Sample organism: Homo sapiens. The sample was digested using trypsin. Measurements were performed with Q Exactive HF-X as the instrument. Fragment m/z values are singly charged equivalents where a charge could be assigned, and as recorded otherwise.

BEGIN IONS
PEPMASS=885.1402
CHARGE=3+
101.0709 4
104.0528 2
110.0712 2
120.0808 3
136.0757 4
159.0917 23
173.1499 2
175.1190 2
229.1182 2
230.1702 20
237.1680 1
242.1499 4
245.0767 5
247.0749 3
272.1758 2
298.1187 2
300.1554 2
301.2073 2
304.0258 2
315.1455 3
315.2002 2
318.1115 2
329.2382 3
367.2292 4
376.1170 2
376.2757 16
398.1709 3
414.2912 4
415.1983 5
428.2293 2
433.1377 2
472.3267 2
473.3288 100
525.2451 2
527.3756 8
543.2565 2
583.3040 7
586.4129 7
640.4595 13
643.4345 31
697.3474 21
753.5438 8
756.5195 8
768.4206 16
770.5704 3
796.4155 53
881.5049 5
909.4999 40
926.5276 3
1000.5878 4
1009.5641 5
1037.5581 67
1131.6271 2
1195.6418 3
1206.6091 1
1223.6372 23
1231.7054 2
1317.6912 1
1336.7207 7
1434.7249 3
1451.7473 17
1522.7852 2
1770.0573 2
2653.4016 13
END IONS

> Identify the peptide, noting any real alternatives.
[+229.1629]-HTDNVIQWLN[+0.9840]AMDEIGLPK[+229.1629]
Posterior probability: 0.99

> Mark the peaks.
101.0709 → immonium Q
104.0528 → immonium M
110.0712 → immonium H
159.0917 → immonium W
229.1182 → internal LN[+0.9840]
230.1702 → cleaved tag
237.1680 → y2++
242.1499 → internal IQ
245.0767 → internal DE
247.0749 → internal MD
300.1554 → internal LN[+0.9840]A
315.1455 → internal QW
318.1115 → internal N[+0.9840]AM
367.2292 → b1
376.1170 → internal MDE
376.2757 → y1
415.1983 → internal WLN[+0.9840]
428.2293 → internal IQW
433.1377 → internal N[+0.9840]AMD
473.3288 → y2
543.2565 → internal QWLN[+0.9840]
583.3040 → b3
586.4129 → y3
643.4345 → y4
697.3474 → b4
756.5195 → y5
768.4206 → a5
796.4155 → b5
881.5049 → a6
909.4999 → b6
1000.5878 → y7
1009.5641 → a7
1037.5581 → b7
1131.6271 → y8
1195.6418 → a8
1206.6091 → b8-NH3
1223.6372 → b8
1317.6912 → y10
1336.7207 → b9
1434.7249 → b10-NH3
1451.7473 → b10
1522.7852 → b11
2653.4016 → parent

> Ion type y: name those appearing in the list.
y1, y2, y3, y4, y5, y7, y8 and y10.

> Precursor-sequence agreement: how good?
Expected m/z 885.1402; deviation 0.0 ppm.